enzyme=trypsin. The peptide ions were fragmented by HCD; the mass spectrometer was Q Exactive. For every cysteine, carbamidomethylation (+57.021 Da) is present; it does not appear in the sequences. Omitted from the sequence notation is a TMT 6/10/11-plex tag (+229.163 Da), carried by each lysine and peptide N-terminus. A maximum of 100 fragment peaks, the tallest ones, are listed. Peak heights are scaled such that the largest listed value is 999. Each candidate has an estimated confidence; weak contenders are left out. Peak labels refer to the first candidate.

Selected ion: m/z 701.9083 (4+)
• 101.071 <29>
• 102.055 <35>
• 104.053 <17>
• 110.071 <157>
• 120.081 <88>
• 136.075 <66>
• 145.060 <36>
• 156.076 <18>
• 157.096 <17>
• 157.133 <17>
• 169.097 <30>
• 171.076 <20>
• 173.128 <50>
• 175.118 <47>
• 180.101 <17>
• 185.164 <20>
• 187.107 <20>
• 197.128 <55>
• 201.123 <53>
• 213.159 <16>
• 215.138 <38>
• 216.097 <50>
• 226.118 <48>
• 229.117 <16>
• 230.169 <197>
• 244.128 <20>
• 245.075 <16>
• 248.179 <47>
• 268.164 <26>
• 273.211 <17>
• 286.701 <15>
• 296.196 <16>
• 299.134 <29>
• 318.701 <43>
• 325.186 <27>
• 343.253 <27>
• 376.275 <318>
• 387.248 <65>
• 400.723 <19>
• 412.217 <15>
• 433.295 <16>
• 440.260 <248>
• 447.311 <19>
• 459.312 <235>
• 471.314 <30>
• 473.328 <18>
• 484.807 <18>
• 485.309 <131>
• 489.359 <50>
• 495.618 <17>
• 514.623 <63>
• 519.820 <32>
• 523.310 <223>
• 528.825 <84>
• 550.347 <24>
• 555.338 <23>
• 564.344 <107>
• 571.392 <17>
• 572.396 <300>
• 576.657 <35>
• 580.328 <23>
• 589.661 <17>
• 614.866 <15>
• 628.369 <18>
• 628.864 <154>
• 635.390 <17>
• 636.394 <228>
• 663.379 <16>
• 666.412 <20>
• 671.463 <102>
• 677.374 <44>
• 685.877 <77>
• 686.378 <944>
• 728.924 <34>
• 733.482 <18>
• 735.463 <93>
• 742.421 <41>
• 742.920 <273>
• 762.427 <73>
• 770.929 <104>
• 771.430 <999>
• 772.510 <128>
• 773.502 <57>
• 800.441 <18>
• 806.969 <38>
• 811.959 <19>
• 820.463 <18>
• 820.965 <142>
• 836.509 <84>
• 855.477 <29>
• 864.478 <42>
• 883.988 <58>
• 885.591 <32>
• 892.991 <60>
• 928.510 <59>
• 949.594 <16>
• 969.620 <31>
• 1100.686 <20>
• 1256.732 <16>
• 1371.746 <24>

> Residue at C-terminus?
Lysine (K)

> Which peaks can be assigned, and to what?
y(1)+ = 376.275; y(2)+ = 523.310; y(3)+ = 636.394; y(3)++ = 318.701; y(4)+ = 735.463; y(5)+ = 836.509; y(6)+ = 949.594; b(3)++ = 387.248; b(5)++ = 485.309; b(6)++ = 528.825; b(7)++ = 564.344; b(8)+ = 1256.732; b(8)++ = 628.864; b(9)+ = 1371.746; b(9)++ = 686.378; b(10)++ = 742.920; b(11)++ = 771.430; b(12)++ = 820.965; b(13)++ = 864.478; b(14)++ = 892.991; b(15)++ = 928.510; y(2)-CH4SO+ = 459.312; y(3)-CH4SO+ = 572.396; y(3)-CH4SO++ = 286.701; y(4)-CH4SO+ = 671.463; y(5)-CH4SO+ = 772.510; y(6)-CH4SO+ = 885.591; y(9)-CH4SO+ = 1100.686; b(6)-H2O++ = 519.820; b(7)-H2O++ = 555.338; b(9)-H2O++ = 677.374; b(11)-H2O++ = 762.427; b(12)-H2O++ = 811.959; b(13)-H2O++ = 855.477; b(14)-H2O++ = 883.988; SG internal = 145.060; GV internal = 157.096; VS-H2O internal = 169.097; TV-CO internal = 173.128; VL-CO internal = 185.164; VS internal = 187.107; PV internal = 197.128; TV internal = 201.123; VL internal = 213.159; LT internal = 215.138; SGA internal = 216.097; GVS-H2O internal = 226.118; DL internal = 229.117; GVS internal = 244.128; ED internal = 245.075; immonium E = 102.055; immonium M = 104.053; intact tag = 230.169

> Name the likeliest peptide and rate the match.
KGEPVSAEDLGVSGALTVLM(ox)K
Estimated confidence: 0.99

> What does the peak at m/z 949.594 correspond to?
mz=949.594; ion=y(6)+; description=the last 6 residues (LTVLMK), charge 1+

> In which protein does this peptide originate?
C-1-tetrahydrofolate synthase, cytoplasmic (MTHFD1, P11586), residues 596 to 616.

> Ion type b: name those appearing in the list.
b3, b5, b6, b7, b8, b9, b10, b11, b12, b13, b14 and b15.